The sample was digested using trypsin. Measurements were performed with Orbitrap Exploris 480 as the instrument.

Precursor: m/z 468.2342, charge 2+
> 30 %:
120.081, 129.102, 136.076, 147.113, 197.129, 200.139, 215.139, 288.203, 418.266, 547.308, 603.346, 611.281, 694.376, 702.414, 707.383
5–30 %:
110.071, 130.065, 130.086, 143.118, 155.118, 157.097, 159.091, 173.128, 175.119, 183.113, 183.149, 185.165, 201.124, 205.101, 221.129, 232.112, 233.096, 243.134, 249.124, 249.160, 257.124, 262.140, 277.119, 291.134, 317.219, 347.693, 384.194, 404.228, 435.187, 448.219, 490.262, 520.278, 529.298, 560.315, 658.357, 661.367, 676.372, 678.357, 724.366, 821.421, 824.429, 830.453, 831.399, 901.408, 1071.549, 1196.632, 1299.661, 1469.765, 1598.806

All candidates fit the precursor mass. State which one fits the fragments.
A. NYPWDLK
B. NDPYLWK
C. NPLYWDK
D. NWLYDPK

It's C: NPLYWDK. b and y ion matches: 3 for A, 2 for B, 6 for C and 2 for D.

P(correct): 99%
Peak identities:
y1+	147.113
y2+	262.140
y3+	448.219
y4+	611.281
y5+	724.366
y6+	821.421
y1-H2O+	129.102
y1-NH3+	130.086
immonium Y	136.076
immonium W	159.091
Probably mixed in: LGVEAVLDDRDERPGVK, charge 4, m/z 467.75; its peaks: y9+ 1071.549, y11+ 1299.661, y13+ 1469.765, y14+ 1598.806